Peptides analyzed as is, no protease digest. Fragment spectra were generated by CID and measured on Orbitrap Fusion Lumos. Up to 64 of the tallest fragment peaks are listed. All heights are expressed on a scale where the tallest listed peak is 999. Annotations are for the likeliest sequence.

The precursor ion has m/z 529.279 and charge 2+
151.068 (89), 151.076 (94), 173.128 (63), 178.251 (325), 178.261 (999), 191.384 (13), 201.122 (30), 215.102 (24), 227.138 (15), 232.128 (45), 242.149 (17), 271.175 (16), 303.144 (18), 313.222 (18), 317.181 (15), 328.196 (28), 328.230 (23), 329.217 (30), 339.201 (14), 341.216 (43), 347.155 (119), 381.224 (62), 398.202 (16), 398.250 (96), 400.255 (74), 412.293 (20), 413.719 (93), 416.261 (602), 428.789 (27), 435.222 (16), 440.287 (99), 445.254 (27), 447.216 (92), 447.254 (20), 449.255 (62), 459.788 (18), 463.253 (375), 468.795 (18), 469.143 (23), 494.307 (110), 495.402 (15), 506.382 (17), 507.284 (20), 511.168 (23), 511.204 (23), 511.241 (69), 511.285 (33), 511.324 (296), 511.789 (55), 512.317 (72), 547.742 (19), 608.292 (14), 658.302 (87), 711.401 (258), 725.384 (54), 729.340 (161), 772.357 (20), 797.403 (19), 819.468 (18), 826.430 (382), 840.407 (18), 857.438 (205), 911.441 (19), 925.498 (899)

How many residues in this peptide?
Peptide length = 10 residues.

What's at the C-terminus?
N, that is, asparagine.

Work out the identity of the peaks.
{"a2": 173.128, "b2": 201.122, "y2-NH3": 215.102, "y2": 232.128, "internal LKA": 313.222, "b3": 329.217, "y3": 347.155, "b4": 400.255, "b8²⁺": 413.719, "b9²⁺": 463.253, "y6": 658.302, "b7": 711.401, "y7": 729.340, "b8": 826.430, "y8-NH3": 840.407, "y8": 857.438, "b9": 925.498}

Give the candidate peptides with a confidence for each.
1. SLKAPDVDVN 0.99

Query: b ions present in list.
b2, b3, b4, b7, b8 and b9.

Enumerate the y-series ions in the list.
y2, y3, y6, y7 and y8.

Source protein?
Neuroblast differentiation-associated protein AHNAK (AHNAK, Q09666), residues 5054 to 5063.